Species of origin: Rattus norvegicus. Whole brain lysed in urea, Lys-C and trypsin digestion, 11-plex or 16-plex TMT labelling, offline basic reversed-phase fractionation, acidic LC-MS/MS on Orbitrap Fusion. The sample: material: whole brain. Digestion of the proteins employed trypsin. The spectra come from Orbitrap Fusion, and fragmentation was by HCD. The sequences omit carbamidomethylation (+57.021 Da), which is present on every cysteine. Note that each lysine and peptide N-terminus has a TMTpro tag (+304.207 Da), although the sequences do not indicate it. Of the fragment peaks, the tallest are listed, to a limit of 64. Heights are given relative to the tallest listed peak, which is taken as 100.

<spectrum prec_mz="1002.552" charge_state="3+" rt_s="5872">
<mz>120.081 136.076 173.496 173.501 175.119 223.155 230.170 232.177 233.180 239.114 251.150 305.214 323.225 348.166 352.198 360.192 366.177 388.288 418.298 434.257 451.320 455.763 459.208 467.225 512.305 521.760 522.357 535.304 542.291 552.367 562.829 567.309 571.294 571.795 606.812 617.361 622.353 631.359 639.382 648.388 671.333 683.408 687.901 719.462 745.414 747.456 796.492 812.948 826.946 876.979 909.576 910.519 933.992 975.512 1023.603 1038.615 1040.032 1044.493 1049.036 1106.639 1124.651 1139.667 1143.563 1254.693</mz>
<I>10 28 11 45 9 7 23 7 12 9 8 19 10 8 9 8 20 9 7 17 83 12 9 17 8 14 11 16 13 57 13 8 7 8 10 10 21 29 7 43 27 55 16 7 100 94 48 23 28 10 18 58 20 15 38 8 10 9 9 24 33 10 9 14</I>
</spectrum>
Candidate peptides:
1) ETLVYLTHLDYVDTEIIMTK, 0.99
Modifications: only the fixed ones
Calculated mass: 3004.6328 Da
Cleavages seen: 19 of 19
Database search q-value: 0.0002
Precursor neutral mass: 3004.634 Da
Peaks accounted for: 451.320 -> y1 +K, 552.367 -> y2 +T, 683.408 -> y3 +M, 796.492 -> y4 +I, 909.576 -> y5 +I, 1038.615 -> y6 +E, 1139.667 -> y7 +T, 1254.693 -> y8 +D, 434.257 -> b1 +E, 535.304 -> b2 +T, 648.388 -> b3 +L, 747.456 -> b4 +V, 910.519 -> b5 +Y, 1023.603 -> b6 +L, 1124.651 -> b7 +T, 631.359 -> b8++ +H, 687.901 -> b9++ +L, 745.414 -> b10++ +D, 826.946 -> b11++ +Y, 933.992 -> b13++ +VD, 1049.036 -> b15++ +TE, 1106.639 -> b7-H2O, 622.353 -> b8-H2O++, 975.512 -> b14-H2O++, 1040.032 -> b15-H2O++, 719.462 -> a4, 223.155 -> int. HL-CO, 239.114 -> int. TH, 251.150 -> int. HL, 352.198 -> int. LTH, 366.177 -> int. HLD, 459.208 -> int. DTEI, 467.225 -> int. THLD, 136.076 -> immonium Y, 305.214 -> intact tag